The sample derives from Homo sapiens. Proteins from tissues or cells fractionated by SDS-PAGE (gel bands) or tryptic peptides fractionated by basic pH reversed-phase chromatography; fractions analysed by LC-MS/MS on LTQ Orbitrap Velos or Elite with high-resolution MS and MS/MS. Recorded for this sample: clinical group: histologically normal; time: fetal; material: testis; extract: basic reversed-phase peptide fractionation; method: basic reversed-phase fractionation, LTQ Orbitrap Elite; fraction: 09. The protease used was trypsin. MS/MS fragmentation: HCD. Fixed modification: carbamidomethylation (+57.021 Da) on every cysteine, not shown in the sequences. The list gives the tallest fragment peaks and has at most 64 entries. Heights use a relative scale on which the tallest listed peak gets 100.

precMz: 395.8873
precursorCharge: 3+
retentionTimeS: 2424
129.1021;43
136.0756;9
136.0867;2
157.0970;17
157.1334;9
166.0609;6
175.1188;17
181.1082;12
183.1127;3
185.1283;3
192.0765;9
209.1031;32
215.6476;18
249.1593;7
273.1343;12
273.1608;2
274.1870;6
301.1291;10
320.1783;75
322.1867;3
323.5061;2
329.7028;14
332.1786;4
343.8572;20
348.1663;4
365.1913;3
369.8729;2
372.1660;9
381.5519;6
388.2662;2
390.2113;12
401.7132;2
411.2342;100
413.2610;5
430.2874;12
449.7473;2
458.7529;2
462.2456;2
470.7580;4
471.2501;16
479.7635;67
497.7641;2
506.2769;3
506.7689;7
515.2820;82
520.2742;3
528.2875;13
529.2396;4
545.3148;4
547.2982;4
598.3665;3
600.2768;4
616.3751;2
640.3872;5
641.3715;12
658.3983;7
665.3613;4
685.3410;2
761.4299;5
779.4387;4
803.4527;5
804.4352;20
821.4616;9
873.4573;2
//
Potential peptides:
* (+43.01)-LAHYIDRVR - 99%
Modified residues: carbamylation on the N-terminus | Chemical formula: C52H84N18O14 | Calculated mass: 1184.6414 Da | Explained intensity: 86% | Bonds covered: 8 of 8 | From protein: Lamin-B2 (LMNB2, Q03252) | Taxon: Homo sapiens | Observed mass: 1184.640 Da
Peaks accounted for: y6++ 411.2342, y8++ 515.2820, y7+++ 320.1783, y7++ 479.7635, a1 129.1021, int(AH) 209.1031, y6-NH3 804.4352, y8+++ 343.8572, y3++ 215.6476, y1 175.1188, b1 157.0970, y7-NH3++ 471.2501, y5++ 329.7028, y4-NH3 528.2875, y5-NH3 641.3715, int(AH-CO) 181.1082, prec-NH3+++ 390.2113, y3 430.2874, int(HY-CO) 273.1343, int(HY) 301.1291, y6 821.4616, imm(Y) 136.0756, int(AHY) 372.1660, y5 658.3983, y8-NH3++ 506.7689, y2 274.1870, y3-NH3 413.2610, y6-H2O 803.4527, y5-H2O 640.3872, int(HYID) 529.2396, y7-H2O++ 470.7580, y4 545.3148, b3 365.1913, y4++ 273.1608